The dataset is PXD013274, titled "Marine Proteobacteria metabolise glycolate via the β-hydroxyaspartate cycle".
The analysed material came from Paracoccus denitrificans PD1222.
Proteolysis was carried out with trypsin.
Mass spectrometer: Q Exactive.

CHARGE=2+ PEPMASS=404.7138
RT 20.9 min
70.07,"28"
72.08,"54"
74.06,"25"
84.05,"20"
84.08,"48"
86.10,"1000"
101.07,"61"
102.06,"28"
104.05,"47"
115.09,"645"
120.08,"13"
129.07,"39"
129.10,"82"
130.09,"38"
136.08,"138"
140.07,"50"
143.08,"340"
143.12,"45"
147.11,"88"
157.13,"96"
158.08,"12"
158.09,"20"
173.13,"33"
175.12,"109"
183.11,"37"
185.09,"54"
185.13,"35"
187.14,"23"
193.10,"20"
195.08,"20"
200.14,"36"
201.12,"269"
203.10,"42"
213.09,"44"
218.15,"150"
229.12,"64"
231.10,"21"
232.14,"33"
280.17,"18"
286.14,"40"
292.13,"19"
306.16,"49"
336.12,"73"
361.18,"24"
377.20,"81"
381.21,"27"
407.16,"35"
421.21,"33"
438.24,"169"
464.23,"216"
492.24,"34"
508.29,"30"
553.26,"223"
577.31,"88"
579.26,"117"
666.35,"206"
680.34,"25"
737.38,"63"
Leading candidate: AALDGYAK 99%
Mods: none | Theoretical neutral mass: 807.4127 Da | Matched intensity: 72% | Backbone bonds with an ion: 7 of 7 | Source protein: ATP synthase subunit alpha (atpA, A1B8N8) | Location: 501-508 | Organism: Paracoccus denitrificans | Precursor neutral mass: 807.413 Da | Residues the ladder does not order: none
Peak assignments:
ion	m/z
Imm-K-NH3	84.08
Imm-L/I	86.10
a2	115.09
y1-H2O	129.10
y1-NH3	130.09
Imm-Y	136.08
b2	143.08
y1	147.11
int(AL-CO)	157.13
int(AL)	185.13
y2-H2O	200.14
y2-NH3	201.12
y2	218.15
int(LD)	229.12
int(LDG)	286.14
int(GYA)	292.13
int(DGY)	336.12
y3	381.21
int(DGYA)	407.16
y4-NH3	421.21
y4	438.24
y5	553.26
y6	666.35
y7	737.38